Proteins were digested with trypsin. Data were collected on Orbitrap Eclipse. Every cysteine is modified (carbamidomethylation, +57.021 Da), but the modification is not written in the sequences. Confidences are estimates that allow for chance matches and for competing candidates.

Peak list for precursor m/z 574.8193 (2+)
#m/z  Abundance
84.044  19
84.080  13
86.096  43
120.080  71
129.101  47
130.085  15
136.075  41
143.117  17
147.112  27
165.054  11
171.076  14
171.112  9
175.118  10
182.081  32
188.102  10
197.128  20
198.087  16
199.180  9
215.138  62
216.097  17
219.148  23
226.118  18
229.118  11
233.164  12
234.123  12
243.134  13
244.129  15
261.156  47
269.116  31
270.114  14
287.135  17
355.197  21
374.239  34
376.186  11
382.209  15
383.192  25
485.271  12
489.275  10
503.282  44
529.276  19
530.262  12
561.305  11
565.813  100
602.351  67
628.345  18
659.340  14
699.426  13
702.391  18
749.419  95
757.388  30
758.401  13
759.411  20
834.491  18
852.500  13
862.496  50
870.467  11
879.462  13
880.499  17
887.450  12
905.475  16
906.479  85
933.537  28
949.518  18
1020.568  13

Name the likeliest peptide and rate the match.
QSALFVELNK
Assignment confidence: 0.99

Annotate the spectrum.
84.044  Imm-E-18
84.080  Imm-K-17
86.096  Imm-L/I
120.080  Imm-F
129.101  y1-18
130.085  y1-17
147.112  y1
188.102  a2
198.087  b2-18
215.138  int EL-28
216.097  b2
229.118  int VE
243.134  int EL
244.129  y2-17
261.156  y2
287.135  b3
374.239  y3
376.186  int FVE
382.209  b4-18
383.192  b4-17
485.271  y4-18
503.282  y4
529.276  b5-18
530.262  b5-17
565.813  precursor-18^2+
602.351  y5
628.345  b6-18
749.419  y6
757.388  b7-18
862.496  y7
870.467  b8-18
933.537  y8
1020.568  y9

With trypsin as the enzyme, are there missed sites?
No, none.